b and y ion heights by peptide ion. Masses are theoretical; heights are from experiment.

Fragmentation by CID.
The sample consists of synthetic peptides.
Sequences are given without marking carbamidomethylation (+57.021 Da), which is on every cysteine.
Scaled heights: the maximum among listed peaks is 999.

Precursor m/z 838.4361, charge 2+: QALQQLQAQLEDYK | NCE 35
> 310.176 270 (y2)
> 313.187 130 (b3)
> 425.203 360 (y3)
> 441.246 100 (b4)
> 554.246 470 (y4)
> 569.304 90 (b5)
> 618.317 30 (y10^2)
> 667.330 539 (y5)
> 682.388 340 (b6)
> 738.888 320 (y12^2)
> 774.407 40 (y13^2)
> 795.388 539 (y6)
> 810.447 230 (b7)
> 866.425 959 (y7)
> 881.484 140 (b8)
> 994.484 999 (y8)
> 1009.543 180 (b9)
> 1107.568 749 (y9)
> 1122.627 180 (b10)
> 1235.627 569 (y10)
> 1251.669 190 (b11)
> 1363.685 290 (y11)
> 1366.696 200 (b12)
> 1476.769 110 (y12)
> 1529.759 80 (b13)

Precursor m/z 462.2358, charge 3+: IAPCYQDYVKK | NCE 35
> 185.128 80 (b2)
> 600.790 999 (y9^2)
> 636.308 30 (y10^2)

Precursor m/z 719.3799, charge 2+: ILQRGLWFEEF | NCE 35
> 227.175 30 (b2)
> 295.129 70 (y2)
> 355.234 20 (b3)
> 424.171 70 (y3)
> 434.264 20 (b7^2)
> 507.798 20 (b8^2)
> 511.335 90 (b4)
> 568.357 30 (b5)
> 571.240 290 (y4)
> 572.319 190 (b9^2)
> 606.296 110 (y9^2)
> 636.840 999 (b10^2)
> 662.838 60 (y10^2)
> 681.441 460 (b6)
> 757.319 210 (y5)
> 867.520 839 (b7)
> 870.403 20 (y6)
> 927.425 30 (y7)
> 1014.588 460 (b8)
> 1083.526 50 (y8)
> 1143.631 400 (b9)
> 1211.584 70 (y9)
> 1272.674 50 (b10)